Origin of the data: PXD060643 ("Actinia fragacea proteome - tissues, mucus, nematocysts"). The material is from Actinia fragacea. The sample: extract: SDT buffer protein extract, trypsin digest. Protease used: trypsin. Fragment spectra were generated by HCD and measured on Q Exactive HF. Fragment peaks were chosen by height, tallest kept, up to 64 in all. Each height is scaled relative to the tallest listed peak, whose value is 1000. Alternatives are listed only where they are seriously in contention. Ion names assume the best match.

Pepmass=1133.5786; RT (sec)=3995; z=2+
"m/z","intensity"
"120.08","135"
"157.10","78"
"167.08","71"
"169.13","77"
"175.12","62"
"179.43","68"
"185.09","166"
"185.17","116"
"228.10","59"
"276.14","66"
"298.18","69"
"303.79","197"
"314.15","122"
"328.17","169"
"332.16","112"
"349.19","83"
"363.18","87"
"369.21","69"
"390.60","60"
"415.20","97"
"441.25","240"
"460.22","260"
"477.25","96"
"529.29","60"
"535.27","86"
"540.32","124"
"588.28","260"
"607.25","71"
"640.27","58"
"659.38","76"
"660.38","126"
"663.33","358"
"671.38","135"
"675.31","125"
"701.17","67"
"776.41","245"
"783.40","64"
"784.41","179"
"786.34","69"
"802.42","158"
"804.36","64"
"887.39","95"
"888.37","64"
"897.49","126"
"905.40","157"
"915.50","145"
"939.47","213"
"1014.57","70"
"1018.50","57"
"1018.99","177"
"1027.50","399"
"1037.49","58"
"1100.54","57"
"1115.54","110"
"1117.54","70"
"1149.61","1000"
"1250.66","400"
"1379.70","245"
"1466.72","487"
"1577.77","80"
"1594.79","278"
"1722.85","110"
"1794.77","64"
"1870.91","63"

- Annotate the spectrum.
  175.12 [y1 +R] | 363.18 [y3 +GM] | 535.27 [y5 +TA] | 663.33 [y7 +GA] | 776.41 [y8 +L] | 939.47 [y9 +Y] | 1149.61 [y11 +PI] | 1250.66 [y12 +T] | 1379.70 [y13 +E] | 1466.72 [y14 +S] | 1594.79 [y15 +Q] | 1722.85 [y16 +Q] | 1027.50 [y19++ +PSF] | 1117.54 [b10] | 1577.77 [y15-NH3] | 1018.50 [y19-H2O++] | 1018.99 [y19-NH3++] | 783.40 [b7-NH3] | 1100.54 [b10-NH3] | 185.17 [a2] | 157.10 [internal-PS-CO] | 167.08 [internal-PS-H2O] | 185.09 [internal-PS] | 276.14 [internal-FQ] | 314.15 [internal-PSF-H2O] | 332.16 [internal-PSF] | 460.22 [internal-PSFQ] | 588.28 [internal-PSFQQ] | 675.31 [internal-PSFQQS] | 120.08 [immonium F]

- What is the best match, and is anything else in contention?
  LVPSFQQSETPIYLGATAGMR (99%)

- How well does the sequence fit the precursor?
  Theoretical m/z 1133.5805; mass error -1.6 ppm.

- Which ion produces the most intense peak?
  Peak m/z 1149.61 -> y11: the last 11 residues (PIYLGATAGMR), charge 1+.

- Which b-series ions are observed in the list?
  b10.

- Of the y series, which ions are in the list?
  y1, y3, y5, y7, y8, y9, y11, y12, y13, y14, y15, y16 and y19.